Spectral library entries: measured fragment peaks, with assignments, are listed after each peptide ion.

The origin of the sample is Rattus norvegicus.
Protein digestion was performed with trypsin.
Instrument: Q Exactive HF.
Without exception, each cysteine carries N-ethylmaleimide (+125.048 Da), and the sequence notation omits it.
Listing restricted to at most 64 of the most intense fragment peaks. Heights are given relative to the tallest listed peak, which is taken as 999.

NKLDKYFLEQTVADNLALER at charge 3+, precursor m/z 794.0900
173.13	106	int. TV-28
175.12	168	y1
184.11	49	?
198.12	47	?
199.18	59	?
200.14	90	int. NL-28
201.12	48	int. TV
209.09	144	?
212.10	53	?
223.11	55	?
226.12	177	b2-17
228.13	65	int. NL
242.15	76	?
243.15	127	b2
244.16	49	?
258.11	57	int. EQ
304.16	75	y2
356.23	108	b3
417.25	80	y3
420.71	68	?
463.25	47	?
471.26	107	b4
488.28	167	y4
546.30	50	?
585.82	77	?
601.37	95	y5
606.32	49	y11-18^2
626.30	47	?
626.80	49	?
634.81	163	?
668.84	51	?
669.34	59	?
677.35	56	?
681.86	75	b11-18^2
682.35	79	b11-17^2
682.84	58	?
691.35	169	?
715.41	319	y6
726.37	52	?
747.89	48	?
762.40	49	?
830.44	381	y7
833.43	48	b14^2
856.46	76	?
884.45	51	y8-17
901.47	999	y8
909.48	101	b7
910.47	65	?
953.49	59	?
970.50	123	?
1000.54	345	y9
1022.57	76	b8
1073.56	50	?
1099.55	190	?
1101.58	339	y10
1134.59	74	b9-17
1151.61	72	b9
1170.61	51	?
1212.62	108	y11-17
1213.61	71	?
1229.65	112	y11
1326.67	102	?
1358.69	87	y12
1359.67	54	?
Conf.: high